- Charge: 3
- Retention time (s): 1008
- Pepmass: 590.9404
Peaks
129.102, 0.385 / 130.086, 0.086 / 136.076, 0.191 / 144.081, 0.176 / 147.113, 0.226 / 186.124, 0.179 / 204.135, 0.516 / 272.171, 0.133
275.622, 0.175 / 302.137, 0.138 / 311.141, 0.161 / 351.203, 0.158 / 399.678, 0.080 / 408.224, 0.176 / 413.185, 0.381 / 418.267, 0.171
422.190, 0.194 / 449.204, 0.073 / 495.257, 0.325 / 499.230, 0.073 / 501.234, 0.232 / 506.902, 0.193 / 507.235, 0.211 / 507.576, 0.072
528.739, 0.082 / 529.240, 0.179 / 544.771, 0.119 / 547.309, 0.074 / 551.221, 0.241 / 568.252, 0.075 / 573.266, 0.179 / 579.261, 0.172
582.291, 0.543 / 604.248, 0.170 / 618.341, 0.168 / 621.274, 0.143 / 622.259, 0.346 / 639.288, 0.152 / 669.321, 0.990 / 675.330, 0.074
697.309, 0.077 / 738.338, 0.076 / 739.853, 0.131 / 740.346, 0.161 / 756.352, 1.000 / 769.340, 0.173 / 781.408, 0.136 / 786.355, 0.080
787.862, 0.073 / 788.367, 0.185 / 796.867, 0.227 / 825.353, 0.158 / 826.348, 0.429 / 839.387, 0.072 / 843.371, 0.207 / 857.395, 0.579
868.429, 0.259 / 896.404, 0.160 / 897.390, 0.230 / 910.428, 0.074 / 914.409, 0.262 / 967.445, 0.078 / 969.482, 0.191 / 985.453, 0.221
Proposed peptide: QQSHSAFGATSSSSGFGK, probability 99%
Modifications: none | Molecular formula: C74H111N23O28 | Theoretical neutral mass: 1769.7969 Da | Protein: ATP-dependent RNA helicase DDX42 (DDX42, Q86XP3) | Protein's organism: Homo sapiens
Annotated peaks:
y1-H2O 129.102
y1-NH3 130.086
y1 147.113
y2-H2O 186.124
y2 204.135
b5-H2O(2+) 275.622
b6-H2O(2+) 311.141
y3 351.203
y4 408.224
b8-H2O(2+) 413.185
b8(2+) 422.190
y5 495.257
b10-H2O(2+) 499.230
b5-NH3 551.221
b5 568.252
y6 582.291
b6-H2O 621.274
b6-NH3 622.259
b6 639.288
y7 669.321
y8-H2O 738.338
y8 756.352
b7 786.355
b8-NH3 826.348
y9-H2O 839.387
b8 843.371
y9 857.395
b9-H2O 896.404
b9-NH3 897.390
y10-H2O 910.428
b9 914.409
y11-H2O 967.445
y11 985.453

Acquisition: The sample is from Homo sapiens. Recorded for this sample: run type: fraction series; strain: Hep3B; material: cells; health: hepatocellular carcinoma; method: Q Exactive, data-dependent LC-MS/MS; fraction: fraction 4. MS2 fragmentation method: HCD.